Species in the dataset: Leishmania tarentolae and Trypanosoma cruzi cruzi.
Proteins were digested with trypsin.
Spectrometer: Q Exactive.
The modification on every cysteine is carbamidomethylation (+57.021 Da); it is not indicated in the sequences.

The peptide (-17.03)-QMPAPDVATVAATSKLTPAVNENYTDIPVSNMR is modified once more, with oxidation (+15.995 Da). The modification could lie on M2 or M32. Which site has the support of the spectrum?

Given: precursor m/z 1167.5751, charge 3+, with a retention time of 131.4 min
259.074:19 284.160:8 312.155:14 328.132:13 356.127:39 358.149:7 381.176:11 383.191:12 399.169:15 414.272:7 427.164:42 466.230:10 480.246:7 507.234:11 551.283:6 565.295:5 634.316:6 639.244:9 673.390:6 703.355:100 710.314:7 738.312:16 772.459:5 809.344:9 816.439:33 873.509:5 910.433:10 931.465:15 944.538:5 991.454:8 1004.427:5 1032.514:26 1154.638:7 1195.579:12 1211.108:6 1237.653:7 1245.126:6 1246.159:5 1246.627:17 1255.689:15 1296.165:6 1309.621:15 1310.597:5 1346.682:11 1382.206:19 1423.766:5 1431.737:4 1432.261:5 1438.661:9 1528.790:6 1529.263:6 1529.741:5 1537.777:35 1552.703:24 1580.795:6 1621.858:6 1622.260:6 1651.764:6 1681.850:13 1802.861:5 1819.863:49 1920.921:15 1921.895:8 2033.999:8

Localization to M2 is in line with b4 at 427.164, y6 at 703.355 and y16 at 1819.863; localization to M32 is not. The site is M2, and the peptide is written (-17.03)-QM(+15.99)PAPDVATVAATSKLTPAVNENYTDIPVSNMR.

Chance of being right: 99%
Fragment matches:
259.074 b2
284.160 PVS internal
312.155 PDV internal
328.132 a3
356.127 b3
381.176 PAPD internal
383.191 APDV internal
399.169 a4
427.164 b4
480.246 PAPDV internal
507.234 y4
551.283 PAPDVA internal
639.244 b6
703.355 y6
710.314 a7
738.312 b7
809.344 b8
816.439 y7
910.433 y16^2
931.465 y8
991.454 b10-H2O
1032.514 y9
1195.579 y10
1211.108 y22^2
1246.627 y23^2
1296.165 y24^2
1309.621 y11
1346.682 y25^2
1382.206 y26^2
1431.737 y27^2
1438.661 y12
1529.263 y29-NH3^2
1537.777 y29^2
1552.703 y13
1580.795 b16
1651.764 y14
1681.850 b17
1819.863 y16
1920.921 y17
2033.999 y18